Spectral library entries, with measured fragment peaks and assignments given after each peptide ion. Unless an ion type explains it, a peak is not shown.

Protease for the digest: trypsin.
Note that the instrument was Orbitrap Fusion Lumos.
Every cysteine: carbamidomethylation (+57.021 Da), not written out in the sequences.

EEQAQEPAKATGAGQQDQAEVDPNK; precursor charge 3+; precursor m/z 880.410
200.103|0.104 (internal QA);
212.103|0.082 (internal PN);
231.097|0.112 (a2+);
241.082|0.175 (b2-H2O+);
244.093|0.102 (internal QD);
258.109|0.124 (internal EQ);
297.192|0.089 (internal PAK);
328.161|0.098 (internal QAQ);
341.182|0.129 (y3-NH3+);
358.208|1.000 (y3+);
369.141|0.520 (b3-H2O+);
387.151|0.146 (b3+);
440.177|0.208 (b4-H2O+);
458.188|0.109 (b4+);
469.276|0.076 (internal PAKAT);
473.235|0.359 (y4+);
568.237|0.112 (b5-H2O+);
572.304|0.102 (y5+);
697.278|0.180 (b6-H2O+);
701.347|0.219 (y6+);
715.289|0.088 (b6+);
772.384|0.271 (y7+);
900.443|0.083 (y8+);
954.464|0.115 (y19-NH3++);
962.973|0.304 (y19++);
993.466|0.072 (b9-H2O+);
1015.470|0.301 (y9+);
1018.990|0.120 (y20-NH3++);
1083.010|0.125 (y21-NH3++);
1091.523|0.101 (y21++);
1126.499|0.158 (y10-NH3+);
1127.040|0.139 (y22++);
1143.530|0.171 (y10+);
1183.559|0.138 (b11+);
1271.596|0.076 (y11+);
1328.604|0.116 (y12+);
1329.612|0.118 (y12+ isotope);
1368.634|0.077 (b14+)
Chance of being right: 99%